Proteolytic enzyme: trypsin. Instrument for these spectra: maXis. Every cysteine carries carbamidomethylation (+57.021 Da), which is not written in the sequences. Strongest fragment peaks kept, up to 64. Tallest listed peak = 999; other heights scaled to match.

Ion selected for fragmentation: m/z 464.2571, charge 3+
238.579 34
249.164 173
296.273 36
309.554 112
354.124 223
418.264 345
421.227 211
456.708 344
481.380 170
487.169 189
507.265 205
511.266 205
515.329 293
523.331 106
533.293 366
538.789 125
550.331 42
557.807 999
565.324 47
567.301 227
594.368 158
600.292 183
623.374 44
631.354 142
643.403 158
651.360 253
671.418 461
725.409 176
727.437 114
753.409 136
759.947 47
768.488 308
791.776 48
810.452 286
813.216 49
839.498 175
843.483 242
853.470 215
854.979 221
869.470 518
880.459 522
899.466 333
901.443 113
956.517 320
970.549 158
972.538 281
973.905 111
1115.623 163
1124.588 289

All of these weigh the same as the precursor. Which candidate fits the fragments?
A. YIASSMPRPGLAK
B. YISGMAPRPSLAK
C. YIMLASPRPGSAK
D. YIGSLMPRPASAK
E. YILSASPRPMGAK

Answer B: YISGMAPRPSLAK.

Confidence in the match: 0.98
Explained peaks: 418.264 -> y4, 515.329 -> y5, 671.418 -> y6, 768.488 -> y7, 839.498 -> y8, 970.549 -> y9, 557.807 -> y11^2, 249.164 -> a2